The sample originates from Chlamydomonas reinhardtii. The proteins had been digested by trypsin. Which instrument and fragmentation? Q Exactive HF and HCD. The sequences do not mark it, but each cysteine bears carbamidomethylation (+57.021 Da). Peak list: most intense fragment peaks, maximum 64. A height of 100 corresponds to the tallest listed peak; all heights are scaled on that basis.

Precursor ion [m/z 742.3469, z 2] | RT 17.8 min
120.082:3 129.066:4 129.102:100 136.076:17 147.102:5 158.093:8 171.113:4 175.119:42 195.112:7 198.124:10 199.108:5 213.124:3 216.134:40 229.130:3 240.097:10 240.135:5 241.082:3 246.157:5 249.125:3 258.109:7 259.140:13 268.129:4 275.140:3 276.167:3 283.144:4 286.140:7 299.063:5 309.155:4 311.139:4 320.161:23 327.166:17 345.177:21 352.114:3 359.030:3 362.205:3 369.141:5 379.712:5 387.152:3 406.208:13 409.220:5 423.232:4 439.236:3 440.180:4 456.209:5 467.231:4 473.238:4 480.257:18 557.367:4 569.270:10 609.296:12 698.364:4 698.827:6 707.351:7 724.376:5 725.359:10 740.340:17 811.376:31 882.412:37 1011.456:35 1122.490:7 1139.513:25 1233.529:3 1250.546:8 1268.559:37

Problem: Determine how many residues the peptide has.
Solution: 13 amino acid residues.

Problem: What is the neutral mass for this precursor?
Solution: In daltons, 1482.679, from (m/z − 1.00728) × 2.

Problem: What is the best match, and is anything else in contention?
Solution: SKEQEAAMEAYAR, probability 99%

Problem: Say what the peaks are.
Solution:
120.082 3 unassigned
129.066 4 unassigned
129.102 100 unassigned
136.076 17 Imm-Y
147.102 5 unassigned
158.093 8 y1-NH3
171.113 4 unassigned
175.119 42 y1
195.112 7 unassigned
198.124 10 b2-H2O
199.108 5 b2-NH3
213.124 3 unassigned
216.134 40 b2
229.130 3 y2-NH3
240.097 10 internal-EQ-H2O
240.135 5 unassigned
241.082 3 unassigned
246.157 5 y2
249.125 3 unassigned
258.109 7 internal-EQ
259.140 13 unassigned
268.129 4 unassigned
275.140 3 unassigned
276.167 3 unassigned
283.144 4 unassigned
286.140 7 unassigned
299.063 5 unassigned
309.155 4 unassigned
311.139 4 unassigned
320.161 23 unassigned
327.166 17 b3-H2O
345.177 21 b3
352.114 3 unassigned
359.030 3 unassigned
362.205 3 unassigned
369.141 5 internal-EQE-H2O
379.712 5 unassigned
387.152 3 internal-EQE
406.208 13 unassigned
409.220 5 y3
423.232 4 unassigned
439.236 3 unassigned
440.180 4 unassigned
456.209 5 b4-NH3
467.231 4 unassigned
473.238 4 b4
480.257 18 y4
557.367 4 unassigned
569.270 10 unassigned
609.296 12 y5
698.364 4 unassigned
698.827 6 y12²⁺
707.351 7 unassigned
724.376 5 unassigned
725.359 10 unassigned
740.340 17 y6
811.376 31 y7
882.412 37 y8
1011.456 35 y9
1122.490 7 y10-NH3
1139.513 25 y10
1233.529 3 unassigned
1250.546 8 y11-H2O
1268.559 37 y11